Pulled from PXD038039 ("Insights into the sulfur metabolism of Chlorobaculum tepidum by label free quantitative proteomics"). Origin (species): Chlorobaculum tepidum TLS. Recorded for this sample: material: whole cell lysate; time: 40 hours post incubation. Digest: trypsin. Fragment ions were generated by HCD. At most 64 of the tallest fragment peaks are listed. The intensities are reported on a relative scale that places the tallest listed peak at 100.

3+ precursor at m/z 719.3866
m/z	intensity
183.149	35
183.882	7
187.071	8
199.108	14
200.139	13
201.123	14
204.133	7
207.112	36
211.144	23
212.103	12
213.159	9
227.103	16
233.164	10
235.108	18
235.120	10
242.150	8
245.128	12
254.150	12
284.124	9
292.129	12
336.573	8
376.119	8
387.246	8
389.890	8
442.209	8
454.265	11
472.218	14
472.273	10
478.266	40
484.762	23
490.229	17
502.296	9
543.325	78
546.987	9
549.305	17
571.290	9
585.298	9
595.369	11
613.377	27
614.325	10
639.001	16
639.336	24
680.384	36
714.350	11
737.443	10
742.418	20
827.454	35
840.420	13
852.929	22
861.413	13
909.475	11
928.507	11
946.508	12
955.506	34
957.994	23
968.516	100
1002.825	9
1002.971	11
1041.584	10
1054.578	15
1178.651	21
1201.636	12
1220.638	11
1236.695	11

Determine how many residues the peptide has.
Length: 19 residues.

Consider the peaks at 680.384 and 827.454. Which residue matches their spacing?
Gap of 147.070 observed, consistent with residue mass 147.068 for phenylalanine (F).

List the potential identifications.
* AGIPLKDMEFVQFHPTGLR [0.90]

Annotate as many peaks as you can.
b3 (242.150), internal DME (376.119), internal PLKD (454.265), y8^2+ (478.266), y5 (543.325), y16^3+ (639.001), y16^3+ M+1 (639.336), y6 (680.384), internal PLKDME (714.350), y7 (827.454), y14^2+ (852.929), y15^2+ (909.475), b9 (955.506), y16^2+ (957.994), y9 (1054.578), b11 (1201.636)
Looks chimeric with: SFGEM[Oxidation]FDFPLPEEPNVRK, 3+, precursor 719.01. Ions: b2 (235.108), b3 (292.129), y5 (613.377), y6 (742.418), y8 (968.516), y10 (1178.651)